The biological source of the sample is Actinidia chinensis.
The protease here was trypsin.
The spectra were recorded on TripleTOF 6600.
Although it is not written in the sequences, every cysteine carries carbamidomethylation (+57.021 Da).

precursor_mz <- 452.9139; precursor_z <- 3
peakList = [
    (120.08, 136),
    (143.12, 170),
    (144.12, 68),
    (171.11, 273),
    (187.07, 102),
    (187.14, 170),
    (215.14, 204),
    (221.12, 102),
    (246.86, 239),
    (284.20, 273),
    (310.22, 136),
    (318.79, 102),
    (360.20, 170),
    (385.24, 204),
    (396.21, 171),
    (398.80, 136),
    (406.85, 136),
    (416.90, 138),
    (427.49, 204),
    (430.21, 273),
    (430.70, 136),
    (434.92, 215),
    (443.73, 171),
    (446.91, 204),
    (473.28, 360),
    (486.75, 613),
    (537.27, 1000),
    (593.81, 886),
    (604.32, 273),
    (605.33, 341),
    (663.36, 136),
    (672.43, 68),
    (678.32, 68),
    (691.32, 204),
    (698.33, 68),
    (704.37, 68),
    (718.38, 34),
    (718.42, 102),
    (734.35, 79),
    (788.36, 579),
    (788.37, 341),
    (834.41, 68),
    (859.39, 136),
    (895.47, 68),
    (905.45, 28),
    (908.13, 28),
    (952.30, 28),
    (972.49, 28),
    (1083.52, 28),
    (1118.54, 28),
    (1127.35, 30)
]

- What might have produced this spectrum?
  1) GLLTLAPYHSER, probability 99%

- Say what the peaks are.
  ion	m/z
a2	143.12
b2	171.11
internal LT-CO	187.14
internal LT	215.14
b3	284.20
b4	385.24
y7^2	430.21
precursor-H2O^3	446.91
y8^2	486.75
y9^2	537.27
y10^2	593.81
y5	691.32
y6	788.37
y7	859.39
y8	972.49

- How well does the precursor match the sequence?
  The calculated m/z comes out at 452.9139, for an error of +0.1 ppm.